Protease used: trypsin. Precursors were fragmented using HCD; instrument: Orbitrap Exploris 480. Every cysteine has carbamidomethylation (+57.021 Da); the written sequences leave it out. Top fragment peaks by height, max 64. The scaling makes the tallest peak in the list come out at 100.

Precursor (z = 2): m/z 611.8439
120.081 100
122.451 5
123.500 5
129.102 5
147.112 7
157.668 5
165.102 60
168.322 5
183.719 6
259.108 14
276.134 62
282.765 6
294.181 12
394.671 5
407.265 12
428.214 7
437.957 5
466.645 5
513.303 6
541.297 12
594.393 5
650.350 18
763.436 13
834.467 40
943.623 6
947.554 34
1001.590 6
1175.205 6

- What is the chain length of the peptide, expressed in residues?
  Peptide length = 10 residues.

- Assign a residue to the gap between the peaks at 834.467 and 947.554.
  Taking the difference yields 113.087, in agreement with leucine or isoleucine (L/I), residue mass 113.084.

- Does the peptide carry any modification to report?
  None to report.

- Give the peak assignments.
  120.081 [imm. F] | 129.102 [y1-H2O] | 147.112 [y1] | 259.108 [b2-NH3] | 276.134 [b2] | 294.181 [y2] | 407.265 [y3] | 428.214 [internal-ALNE] | 650.350 [y5] | 763.436 [y6] | 834.467 [y7] | 947.554 [y8]

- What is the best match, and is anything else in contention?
  FQIALNELFK [high]

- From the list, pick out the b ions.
  b2.

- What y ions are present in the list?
  y1, y2, y3, y5, y6, y7 and y8.